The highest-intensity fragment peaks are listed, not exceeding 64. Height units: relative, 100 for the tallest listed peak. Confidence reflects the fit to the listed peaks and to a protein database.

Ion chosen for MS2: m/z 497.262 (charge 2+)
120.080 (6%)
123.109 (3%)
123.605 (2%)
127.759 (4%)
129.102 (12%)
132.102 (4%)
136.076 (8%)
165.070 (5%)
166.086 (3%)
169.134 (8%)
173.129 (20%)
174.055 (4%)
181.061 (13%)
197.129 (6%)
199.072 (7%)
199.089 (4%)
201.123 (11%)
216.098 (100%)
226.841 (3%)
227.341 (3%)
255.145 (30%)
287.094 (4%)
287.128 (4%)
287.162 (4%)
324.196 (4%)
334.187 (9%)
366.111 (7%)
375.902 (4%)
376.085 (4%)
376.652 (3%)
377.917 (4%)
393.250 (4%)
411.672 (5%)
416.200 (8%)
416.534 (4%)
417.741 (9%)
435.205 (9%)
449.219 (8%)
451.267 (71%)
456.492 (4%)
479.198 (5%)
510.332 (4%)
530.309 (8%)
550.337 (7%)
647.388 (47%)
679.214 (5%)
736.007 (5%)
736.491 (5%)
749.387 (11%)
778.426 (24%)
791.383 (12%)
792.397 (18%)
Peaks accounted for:
255.15: y2 +HV
451.27: y4 +PV
550.34: y5 +V
647.39: y6 +P
324.20: y6 2+
778.43: y7 +M
216.10: b2 +SQ
199.07: b2-NH3
169.13: int PV-CO
197.13: int PV
334.19: int PVH
393.25: int PVPV
530.31: int PVPVH
Top hit: SQMPVPVHV
Conf.: 99%
Elemental formula: C44H72N12O12S
Calculated mass: 992.5113 Da
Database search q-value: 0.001
Source protein: Trafficking protein particle complex subunit 10 (TRAPPC10, P48553)
Species: Homo sapiens
Measured neutral mass: 992.509 Da

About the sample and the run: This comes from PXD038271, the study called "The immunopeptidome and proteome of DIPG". Biological source: Homo sapiens. No protease digestion was performed before the peptides were measured.